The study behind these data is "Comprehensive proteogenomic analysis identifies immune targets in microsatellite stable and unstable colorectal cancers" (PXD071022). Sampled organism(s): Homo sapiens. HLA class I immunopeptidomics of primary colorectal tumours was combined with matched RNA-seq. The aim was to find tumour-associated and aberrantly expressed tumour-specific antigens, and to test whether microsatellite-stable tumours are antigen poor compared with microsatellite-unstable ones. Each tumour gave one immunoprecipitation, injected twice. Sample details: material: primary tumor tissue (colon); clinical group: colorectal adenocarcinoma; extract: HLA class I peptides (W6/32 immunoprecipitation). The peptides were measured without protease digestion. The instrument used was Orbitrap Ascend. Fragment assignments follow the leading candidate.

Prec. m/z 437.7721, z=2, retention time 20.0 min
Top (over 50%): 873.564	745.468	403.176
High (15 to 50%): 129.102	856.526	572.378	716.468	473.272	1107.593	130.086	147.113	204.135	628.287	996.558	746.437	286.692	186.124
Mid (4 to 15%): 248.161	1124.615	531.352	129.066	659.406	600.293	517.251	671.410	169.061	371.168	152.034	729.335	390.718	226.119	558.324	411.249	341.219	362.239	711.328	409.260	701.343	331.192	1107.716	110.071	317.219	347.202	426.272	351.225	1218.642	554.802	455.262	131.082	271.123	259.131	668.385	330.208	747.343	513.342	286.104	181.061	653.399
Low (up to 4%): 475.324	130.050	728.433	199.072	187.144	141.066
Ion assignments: 147.113 [y1] | 204.135 [y2] | 317.219 [y3] | 531.352 [y5] | 716.468 [y7] | 409.260 [y8²⁺] | 558.324 [b6] | 671.410 [b7] | 728.433 [b8] | 129.102 [y1-H2O] | 130.086 [y1-NH3] | 186.124 [y2-H2O] | 513.342 [y5-H2O] | 141.066 [b2-H2O] | 653.399 [b7-H2O] | 131.082 [a2]
Assignment: GTGKTLIGK (0.90)
Molecular formula: C38H71N11O12
Share of listed intensity explained: 25%
Observed mass: 873.530 Da